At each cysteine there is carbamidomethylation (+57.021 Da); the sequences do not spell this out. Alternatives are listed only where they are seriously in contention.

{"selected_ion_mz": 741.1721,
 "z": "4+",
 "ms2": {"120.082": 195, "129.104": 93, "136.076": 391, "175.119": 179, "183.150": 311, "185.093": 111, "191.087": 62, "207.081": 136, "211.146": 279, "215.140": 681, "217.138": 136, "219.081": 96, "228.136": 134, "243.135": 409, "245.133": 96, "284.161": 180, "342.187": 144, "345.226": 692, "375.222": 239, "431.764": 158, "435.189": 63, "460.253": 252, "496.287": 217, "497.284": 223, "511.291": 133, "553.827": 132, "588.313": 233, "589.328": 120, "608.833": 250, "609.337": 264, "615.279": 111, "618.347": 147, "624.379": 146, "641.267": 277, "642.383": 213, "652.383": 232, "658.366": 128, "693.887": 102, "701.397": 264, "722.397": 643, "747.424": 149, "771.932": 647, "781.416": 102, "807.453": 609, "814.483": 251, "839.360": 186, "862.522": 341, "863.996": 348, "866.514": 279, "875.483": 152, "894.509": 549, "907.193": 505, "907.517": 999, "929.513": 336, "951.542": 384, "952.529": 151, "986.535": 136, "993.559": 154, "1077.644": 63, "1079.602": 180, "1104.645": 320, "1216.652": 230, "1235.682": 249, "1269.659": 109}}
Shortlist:
* LEPTRPSIPIMLAVGAVHQHLIQN[Deamidated]GLR - very strong
Matched intensity: 64%; Backbone bonds with an ion: 20 of 26; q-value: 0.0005; Residues whose order the peaks leave open: L1-E2, P3-S7, G25-L26
Ion assignments:
175.12  y1
345.23  y3
460.25  y4
588.31  y5
701.40  y6
814.48  y7
951.54  y8
1079.60  y9
1216.65  y10
608.83  y10(2+)
658.37  y11(2+)
693.89  y12(2+)
722.40  y13(2+)
771.93  y14(2+)
807.45  y15(2+)
864.00  y16(2+)
929.51  y17(2+)
243.14  b2
781.42  b7
894.51  b8
496.29  b9(2+)
1104.65  b10
1235.68  b11
618.35  b11(2+)
609.34  b11-H2O(2+)
215.14  a2
866.51  a8
183.15  internal-IP-CO
185.09  internal-PS
211.15  internal-IP
217.14  internal-IM-CO
228.14  internal-AVG
245.13  internal-IM
342.19  internal-PIM
652.38  internal-PTRPSI

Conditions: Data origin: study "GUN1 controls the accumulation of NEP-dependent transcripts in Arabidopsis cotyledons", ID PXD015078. The origin of the sample is Arabidopsis thaliana. Sample conditions: strain: Col-0; genotype: wild type; material: seedlings (cotyledons); treatment: none (no lincomycin); time: 6 days after sowing; extract: soluble protein fraction. Protease used: trypsin. Spectrometer: Q Exactive.